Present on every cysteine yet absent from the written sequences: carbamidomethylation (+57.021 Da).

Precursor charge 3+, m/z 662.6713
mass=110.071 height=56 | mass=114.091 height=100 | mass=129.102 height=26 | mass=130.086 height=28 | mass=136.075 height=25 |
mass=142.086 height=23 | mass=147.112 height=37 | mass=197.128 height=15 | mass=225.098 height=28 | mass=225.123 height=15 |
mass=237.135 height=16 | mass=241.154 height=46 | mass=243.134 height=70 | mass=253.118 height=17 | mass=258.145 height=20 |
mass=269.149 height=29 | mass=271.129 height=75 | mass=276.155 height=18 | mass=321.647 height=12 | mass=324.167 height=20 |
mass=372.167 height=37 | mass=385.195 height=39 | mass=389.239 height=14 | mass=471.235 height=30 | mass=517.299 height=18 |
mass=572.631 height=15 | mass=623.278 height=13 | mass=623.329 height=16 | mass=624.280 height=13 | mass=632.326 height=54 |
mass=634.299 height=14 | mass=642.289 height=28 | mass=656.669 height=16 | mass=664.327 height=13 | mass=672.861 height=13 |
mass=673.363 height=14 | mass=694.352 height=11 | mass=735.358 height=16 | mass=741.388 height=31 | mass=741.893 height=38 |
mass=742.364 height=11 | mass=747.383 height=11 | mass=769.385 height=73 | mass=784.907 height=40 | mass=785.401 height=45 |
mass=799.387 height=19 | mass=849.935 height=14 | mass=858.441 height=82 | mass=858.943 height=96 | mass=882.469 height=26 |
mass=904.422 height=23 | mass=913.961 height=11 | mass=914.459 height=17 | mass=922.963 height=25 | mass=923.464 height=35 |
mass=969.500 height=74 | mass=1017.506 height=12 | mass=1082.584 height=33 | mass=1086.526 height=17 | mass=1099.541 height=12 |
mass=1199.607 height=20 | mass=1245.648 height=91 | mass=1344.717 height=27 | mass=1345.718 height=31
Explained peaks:
* 114.091 = a(1)
* 858.943 = y(14)^2 M+1
* 1245.648 = y(10)
* 858.441 = y(14)^2
* 271.129 = b(2)
* 969.500 = y(8)
* 769.385 = y(6)
* 243.134 = a(2)
* 110.071 = imm H
* 632.326 = y(5)
* 784.907 = y(13)^2
* 385.195 = y(6)^2
* 741.893 = y(12)^2 M+1
* 147.112 = y(1)
* 372.167 = FSH internal
* 923.464 = y(15)^2 M+1
* 1082.584 = y(9)
* 741.388 = y(12)^2
* 1345.718 = y(11) M+1
* 471.235 = FSHV internal
* 130.086 = y(1)-17
* 642.289 = b(5)
* 225.098 = SH internal
* 1344.717 = y(11)
* 882.469 = y(7)
* 129.102 = y(1)-18
* 136.075 = imm Y
* 922.963 = y(15)^2
* 904.422 = b(7)
* 142.086 = b(1)
* 324.167 = SHV internal
* 258.145 = y(2)-18
* 1199.607 = b(10)-18
* 799.387 = b(13)^2
* 517.299 = y(4)
* 276.155 = y(2)
* 253.118 = b(2)-18
* 1086.526 = b(9)-18
* 914.459 = y(15)-18^2 M+1
* 237.135 = HV internal
* 656.669 = precursor-18^3
* 623.329 = y(10)^2
* 735.358 = b(12)^2
* 572.631 = y(14)^3
* 849.935 = y(14)-17^2
* 389.239 = y(3)
* 673.363 = y(11)^2 M+1
* 672.861 = y(11)^2
* 624.280 = b(5)-18
* 321.647 = b(5)^2
* 1017.506 = b(8)
* 913.961 = y(15)-18^2
Best hit: (ac)-VEFSHVYLSLHDQLEK - favoured
Observed mass: 1984.992 Da

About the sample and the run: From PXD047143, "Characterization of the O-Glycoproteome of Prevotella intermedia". Origin (species): Prevotella intermedia ATCC 25611 = DSM 20706. Recorded for this sample: strain: ATCC 25611. Protein cleavage by trypsin. The measurements were made on Orbitrap Fusion Lumos.